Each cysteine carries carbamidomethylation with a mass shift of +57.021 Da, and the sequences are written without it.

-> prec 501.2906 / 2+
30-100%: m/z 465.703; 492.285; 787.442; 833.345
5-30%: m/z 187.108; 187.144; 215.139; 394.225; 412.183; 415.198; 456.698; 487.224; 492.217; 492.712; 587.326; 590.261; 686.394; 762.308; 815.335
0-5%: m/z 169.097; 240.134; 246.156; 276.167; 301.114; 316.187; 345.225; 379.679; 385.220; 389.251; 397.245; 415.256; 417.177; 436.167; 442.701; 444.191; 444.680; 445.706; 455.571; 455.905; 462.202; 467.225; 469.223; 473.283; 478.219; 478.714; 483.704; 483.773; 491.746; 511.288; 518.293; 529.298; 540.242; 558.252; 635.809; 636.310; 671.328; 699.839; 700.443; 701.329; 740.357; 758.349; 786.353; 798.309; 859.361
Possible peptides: {"TLTVNGAVAR": "moderate, 75%", "TITVNGAVAR": "very low, 20%"}
Mass alone cannot separate the I and L versions.
Peak assignments (top candidate): 187.14 [a2] | 215.14 [b2] | 246.16 [y2] | 316.19 [b3] | 345.23 [y3] | 385.22 [y8-H2O++] | 394.23 [y8++] | 397.25 [b4-H2O] | 415.26 [b4] | 473.28 [y5] | 492.29 [p-H2O++] | 511.29 [b5-H2O] | 529.30 [b5] | 587.33 [y6] | 686.39 [y7] | 787.44 [y8]

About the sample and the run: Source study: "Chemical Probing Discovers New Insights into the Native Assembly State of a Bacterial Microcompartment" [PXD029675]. The analysed material came from Salmonella enterica subsp. enterica serovar Typhimurium str. LT2. The sample: strain: LT2; treatment: DSSO cross-linker. Digestion was done with trypsin. The peptide ions were fragmented by CID; the mass spectrometer was Orbitrap Fusion Lumos.